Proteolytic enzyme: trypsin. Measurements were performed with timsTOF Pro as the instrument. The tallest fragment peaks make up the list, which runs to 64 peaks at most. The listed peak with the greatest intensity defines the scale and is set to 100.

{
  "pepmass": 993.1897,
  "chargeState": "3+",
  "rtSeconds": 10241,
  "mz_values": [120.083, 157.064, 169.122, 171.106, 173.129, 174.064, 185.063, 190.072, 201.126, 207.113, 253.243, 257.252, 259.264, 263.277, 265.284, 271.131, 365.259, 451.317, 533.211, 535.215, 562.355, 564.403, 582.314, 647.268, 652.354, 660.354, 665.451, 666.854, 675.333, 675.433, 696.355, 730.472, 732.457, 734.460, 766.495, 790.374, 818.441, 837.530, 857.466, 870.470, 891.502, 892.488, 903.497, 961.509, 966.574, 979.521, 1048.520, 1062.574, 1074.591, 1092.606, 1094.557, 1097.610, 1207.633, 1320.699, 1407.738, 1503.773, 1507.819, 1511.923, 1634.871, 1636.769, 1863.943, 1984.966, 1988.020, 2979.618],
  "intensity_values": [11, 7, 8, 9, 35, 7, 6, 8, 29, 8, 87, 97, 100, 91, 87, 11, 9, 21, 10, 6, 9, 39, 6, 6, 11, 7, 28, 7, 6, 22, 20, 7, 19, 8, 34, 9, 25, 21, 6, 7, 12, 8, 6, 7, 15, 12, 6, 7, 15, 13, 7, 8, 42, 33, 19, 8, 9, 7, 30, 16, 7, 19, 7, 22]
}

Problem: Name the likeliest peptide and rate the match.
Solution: (tmtpro)-GSLLGC(cam)SIDISNIMDMEATTLK(tmtpro) (high)

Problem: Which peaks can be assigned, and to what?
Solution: 451.317 is y1, 562.355 is b3, 564.403 is y2, 665.451 is y3, 675.433 is b4, 732.457 is b5, 766.495 is y4, 837.530 is y5, 892.488 is b6, 961.509 is b7-18, 966.574 is y6, 979.521 is b7, 1074.591 is b8-18, 1092.606 is b8, 1097.610 is y7, 1207.633 is b9, 1320.699 is b10, 1407.738 is b11, 1503.773 is b12-18, 1634.871 is b13, 1863.943 is b15-17